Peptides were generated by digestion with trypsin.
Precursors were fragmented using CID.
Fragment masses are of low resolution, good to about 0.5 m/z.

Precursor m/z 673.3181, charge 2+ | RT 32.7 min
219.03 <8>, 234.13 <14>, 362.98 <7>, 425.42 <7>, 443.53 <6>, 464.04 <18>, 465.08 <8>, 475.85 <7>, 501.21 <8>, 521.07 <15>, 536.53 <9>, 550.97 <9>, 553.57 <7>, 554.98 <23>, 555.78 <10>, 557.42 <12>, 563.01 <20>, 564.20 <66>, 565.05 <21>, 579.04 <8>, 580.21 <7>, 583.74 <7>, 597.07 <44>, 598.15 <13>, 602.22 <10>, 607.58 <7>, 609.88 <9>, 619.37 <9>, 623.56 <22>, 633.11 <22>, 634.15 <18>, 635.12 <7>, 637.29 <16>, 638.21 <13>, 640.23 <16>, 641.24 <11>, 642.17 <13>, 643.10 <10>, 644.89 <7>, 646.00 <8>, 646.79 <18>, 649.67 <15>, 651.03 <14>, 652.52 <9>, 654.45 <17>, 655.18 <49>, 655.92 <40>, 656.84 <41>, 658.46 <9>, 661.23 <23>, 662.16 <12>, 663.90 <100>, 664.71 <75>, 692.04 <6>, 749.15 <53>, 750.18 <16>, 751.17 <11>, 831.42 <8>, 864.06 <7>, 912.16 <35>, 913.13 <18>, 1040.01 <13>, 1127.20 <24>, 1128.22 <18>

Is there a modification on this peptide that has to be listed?
No modification to report.

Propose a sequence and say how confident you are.
1) AFSQYGEVTESK (99%)

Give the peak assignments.
219.03 [b2], 234.13 [y2], 362.98 [y3], 464.04 [y4], 563.01 [y5], 564.20 [y10++], 579.04 [b5-H2O], 597.07 [b5], 598.15 [b5 isotope], 663.90 [prec-H2O++], 692.04 [y6], 749.15 [y7], 750.18 [y7 isotope], 864.06 [b8-H2O], 912.16 [y8], 913.13 [y8 isotope], 1127.20 [y10], 1128.22 [y10 isotope]

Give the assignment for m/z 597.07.
The signal at m/z 597.07 corresponds to b5, namely the first 5 residues (AFSQY), charge 1+.

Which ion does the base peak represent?
m/z 663.90 corresponds to prec-H2O++, i.e. the whole peptide after loss of water.